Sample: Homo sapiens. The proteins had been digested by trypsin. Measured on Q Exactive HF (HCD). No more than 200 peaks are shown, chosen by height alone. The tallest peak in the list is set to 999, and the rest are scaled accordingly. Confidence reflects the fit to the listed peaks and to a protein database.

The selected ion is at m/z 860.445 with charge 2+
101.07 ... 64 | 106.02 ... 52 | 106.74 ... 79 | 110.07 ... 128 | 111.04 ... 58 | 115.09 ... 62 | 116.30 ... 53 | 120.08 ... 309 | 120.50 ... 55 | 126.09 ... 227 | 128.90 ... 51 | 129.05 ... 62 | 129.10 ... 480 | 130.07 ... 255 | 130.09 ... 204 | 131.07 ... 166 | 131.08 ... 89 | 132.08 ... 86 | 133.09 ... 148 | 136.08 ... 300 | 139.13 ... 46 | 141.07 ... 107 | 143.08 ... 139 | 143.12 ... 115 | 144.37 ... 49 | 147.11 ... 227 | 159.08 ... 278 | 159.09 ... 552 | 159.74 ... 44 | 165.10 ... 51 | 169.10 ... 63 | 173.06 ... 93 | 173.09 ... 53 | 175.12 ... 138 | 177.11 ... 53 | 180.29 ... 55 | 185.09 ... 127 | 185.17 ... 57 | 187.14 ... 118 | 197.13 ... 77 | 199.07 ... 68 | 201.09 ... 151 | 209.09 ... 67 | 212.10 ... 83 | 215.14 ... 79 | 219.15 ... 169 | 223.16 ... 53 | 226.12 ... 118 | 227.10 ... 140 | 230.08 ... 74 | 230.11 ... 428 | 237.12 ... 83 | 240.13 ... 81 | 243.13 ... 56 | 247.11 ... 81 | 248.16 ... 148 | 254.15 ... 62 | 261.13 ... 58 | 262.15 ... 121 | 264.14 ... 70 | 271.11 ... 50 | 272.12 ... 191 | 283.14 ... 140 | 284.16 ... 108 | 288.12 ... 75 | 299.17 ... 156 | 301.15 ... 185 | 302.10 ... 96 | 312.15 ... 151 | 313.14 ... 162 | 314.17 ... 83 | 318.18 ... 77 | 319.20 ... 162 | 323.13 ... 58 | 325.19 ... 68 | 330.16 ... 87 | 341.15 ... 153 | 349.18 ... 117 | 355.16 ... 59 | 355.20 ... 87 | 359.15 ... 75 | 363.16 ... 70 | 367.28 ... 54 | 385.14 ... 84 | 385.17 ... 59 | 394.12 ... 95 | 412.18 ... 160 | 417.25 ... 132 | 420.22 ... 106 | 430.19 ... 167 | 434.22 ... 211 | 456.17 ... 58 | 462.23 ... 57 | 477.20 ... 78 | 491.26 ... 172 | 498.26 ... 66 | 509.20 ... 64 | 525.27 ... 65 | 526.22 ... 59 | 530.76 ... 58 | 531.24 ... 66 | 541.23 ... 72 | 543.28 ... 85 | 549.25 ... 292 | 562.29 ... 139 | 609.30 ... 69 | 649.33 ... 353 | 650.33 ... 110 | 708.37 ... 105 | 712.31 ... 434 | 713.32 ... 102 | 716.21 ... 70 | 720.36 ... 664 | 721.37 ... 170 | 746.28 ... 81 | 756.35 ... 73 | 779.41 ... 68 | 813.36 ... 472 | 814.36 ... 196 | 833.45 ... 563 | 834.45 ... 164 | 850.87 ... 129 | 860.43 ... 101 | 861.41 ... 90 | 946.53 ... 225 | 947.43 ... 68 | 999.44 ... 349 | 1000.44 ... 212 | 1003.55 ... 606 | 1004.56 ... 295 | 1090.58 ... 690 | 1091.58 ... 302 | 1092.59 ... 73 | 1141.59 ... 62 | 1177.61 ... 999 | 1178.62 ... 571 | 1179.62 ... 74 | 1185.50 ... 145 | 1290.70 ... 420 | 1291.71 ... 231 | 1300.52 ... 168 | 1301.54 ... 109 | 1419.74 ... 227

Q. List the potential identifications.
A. SAAAELSSGLLASAAASSR 99%

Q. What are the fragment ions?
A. AA-CO internal (115.09), a2 (131.08), b2-H2O (141.07), AA internal (143.08), b2 (159.08), AE-CO internal (173.09), y1 (175.12), AE internal (201.09), b3-H2O (212.10), EL-CO internal (215.14), b3 (230.11), EL internal (243.13), y2 (262.15), AAE internal (272.12), b4-H2O (283.14), b4 (301.15), ELS-H2O internal (312.15), AEL internal (314.17), ELS internal (330.16), y3 (349.18), b5-H2O (412.18), y4 (420.22), b5 (430.19), y5 (491.26), b6-H2O (525.27), b6 (543.28), y6 (562.29), y7 (649.33), y7 isotope (650.33), y8 (720.36), y8 isotope (721.37), b9-H2O (756.35), y9 (833.45), y9 isotope (834.45), y10 (946.53), y11 (1003.55), y11 isotope (1004.56), y12 (1090.58), y12 isotope (1091.58), y12 2nd isotope (1092.59), y13 (1177.61), y13 isotope (1178.62), y13 2nd isotope (1179.62), y14 (1290.70), y14 isotope (1291.71), y15 (1419.74)

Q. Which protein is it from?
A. Forkhead box protein C1 (FOXC1, Q12948), residues 323 to 341.

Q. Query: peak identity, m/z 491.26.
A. m/z 491.26 = y5; the last 5 residues (AASSR), charge 1+.